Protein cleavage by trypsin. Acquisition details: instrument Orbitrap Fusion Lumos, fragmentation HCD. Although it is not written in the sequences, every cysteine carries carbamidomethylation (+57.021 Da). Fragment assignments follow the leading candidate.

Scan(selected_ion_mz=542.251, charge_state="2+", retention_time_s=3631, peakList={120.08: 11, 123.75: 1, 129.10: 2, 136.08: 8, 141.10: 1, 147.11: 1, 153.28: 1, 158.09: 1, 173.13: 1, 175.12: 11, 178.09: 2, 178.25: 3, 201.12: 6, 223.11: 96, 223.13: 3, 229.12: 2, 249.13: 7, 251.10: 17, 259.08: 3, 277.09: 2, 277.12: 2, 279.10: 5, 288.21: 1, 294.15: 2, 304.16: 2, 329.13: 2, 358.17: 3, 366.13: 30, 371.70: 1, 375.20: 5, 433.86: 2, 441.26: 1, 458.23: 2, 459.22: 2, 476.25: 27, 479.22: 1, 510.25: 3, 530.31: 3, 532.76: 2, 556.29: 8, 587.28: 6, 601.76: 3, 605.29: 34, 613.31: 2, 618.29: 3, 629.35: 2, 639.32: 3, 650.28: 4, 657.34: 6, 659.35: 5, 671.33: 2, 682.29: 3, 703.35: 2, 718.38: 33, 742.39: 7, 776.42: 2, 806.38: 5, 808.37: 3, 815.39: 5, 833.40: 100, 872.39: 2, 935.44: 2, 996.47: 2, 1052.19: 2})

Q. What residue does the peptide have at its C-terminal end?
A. Arginine, i.e. R.

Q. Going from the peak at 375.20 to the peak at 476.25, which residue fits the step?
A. The difference is 101.05, which corresponds to threonine (T), residue mass 101.05.

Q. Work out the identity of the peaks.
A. 136.08 (imm(Y)) | 158.09 (y_1-17) | 175.12 (y_1) | 201.12 (int(DL-28)) | 223.11 (a_2) | 229.12 (int(DL)) | 251.10 (b_2) | 279.10 (int(YD)) | 294.15 (y_5-18^2) | 304.16 (y_2) | 358.17 (y_3-17) | 366.13 (b_3) | 375.20 (y_3) | 458.23 (y_4-18) | 459.22 (y_4-17) | 476.25 (y_4) | 479.22 (b_4) | 587.28 (y_5-18) | 605.29 (y_5) | 718.38 (y_6) | 815.39 (y_7-18) | 833.40 (y_7) | 996.47 (y_8)

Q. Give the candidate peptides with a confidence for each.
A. SYDLETAER
Conf.: almost certain

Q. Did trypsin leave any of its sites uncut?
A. Zero missed sites.